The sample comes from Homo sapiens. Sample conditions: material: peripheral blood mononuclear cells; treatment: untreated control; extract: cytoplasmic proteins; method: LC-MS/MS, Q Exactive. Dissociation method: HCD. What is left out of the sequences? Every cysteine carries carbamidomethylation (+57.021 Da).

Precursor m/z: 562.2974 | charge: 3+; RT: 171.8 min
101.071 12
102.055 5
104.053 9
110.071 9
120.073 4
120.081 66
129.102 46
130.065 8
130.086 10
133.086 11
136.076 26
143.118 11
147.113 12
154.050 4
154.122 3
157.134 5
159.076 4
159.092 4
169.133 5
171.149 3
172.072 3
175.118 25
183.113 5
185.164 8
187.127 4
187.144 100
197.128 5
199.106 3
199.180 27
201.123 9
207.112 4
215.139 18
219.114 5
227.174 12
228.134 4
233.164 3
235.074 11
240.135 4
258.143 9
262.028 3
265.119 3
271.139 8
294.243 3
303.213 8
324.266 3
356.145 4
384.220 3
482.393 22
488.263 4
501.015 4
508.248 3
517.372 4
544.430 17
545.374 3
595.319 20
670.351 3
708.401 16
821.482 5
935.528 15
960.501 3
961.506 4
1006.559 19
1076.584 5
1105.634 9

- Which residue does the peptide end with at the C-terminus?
  Residue: arginine (R).

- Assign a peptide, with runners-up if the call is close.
  TLMSM[+15.9949]VANLLYEKR [95%]; TLM[+15.9949]SMVANLLYEKR [5%]
These differ only in where the modification sits.

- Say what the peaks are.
  175.118 is y1; 303.213 is y2; 595.319 is y4; 708.401 is y5; 821.482 is y6; 935.528 is y7; 1006.559 is y8; 1105.634 is y9; 670.351 is y11^2; 215.139 is b2; 197.128 is b2-18; 187.144 is a2; 102.055 is Imm-E; 104.053 is Imm-M; 136.076 is Imm-Y

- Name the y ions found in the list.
  y1, y2, y4, y5, y6, y7, y8, y9 and y11.